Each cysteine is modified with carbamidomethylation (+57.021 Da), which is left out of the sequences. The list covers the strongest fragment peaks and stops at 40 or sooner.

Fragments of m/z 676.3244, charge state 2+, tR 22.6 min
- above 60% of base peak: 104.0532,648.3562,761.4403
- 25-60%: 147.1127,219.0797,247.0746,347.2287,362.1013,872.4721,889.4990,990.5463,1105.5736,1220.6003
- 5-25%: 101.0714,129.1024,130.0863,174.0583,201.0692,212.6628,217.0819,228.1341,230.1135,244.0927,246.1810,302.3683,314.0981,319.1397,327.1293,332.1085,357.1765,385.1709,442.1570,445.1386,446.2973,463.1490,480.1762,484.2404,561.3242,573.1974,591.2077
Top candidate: MDDTQLSDVTVK - very strong, 99%
Modifications: none
Intensity explained: 85%
Bonds covered: 11 of 11
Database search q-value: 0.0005
Precursor neutral mass: 1350.634 Da
Order taken from the database: none
Interpreted peaks: y1 (147.1127); y2 (246.1810); y3 (347.2287); y4 (446.2973); y5 (561.3242); y6 (648.3562); y7 (761.4403); y8 (889.4990); y9 (990.5463); y10 (1105.5736); y11 (1220.6003); b2 (247.0746); b3 (362.1013); b4 (463.1490); b5 (591.2077); y1-H2O (129.1024); y1-NH3 (130.0863); y8-NH3 (872.4721); b4-H2O (445.1386); b5-H2O (573.1974); a2 (219.0797); DT internal (217.0819); TQ internal (230.1135); DDT-H2O internal (314.0981); DDT internal (332.1085); Imm-Q (101.0714); Imm-M (104.0532)

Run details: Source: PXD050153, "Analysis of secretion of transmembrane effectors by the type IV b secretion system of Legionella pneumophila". The biological material was derived from Legionella pneumophila. The peptides come from proteins digested with trypsin. Fragmentation by HCD; spectra measured on Q Exactive.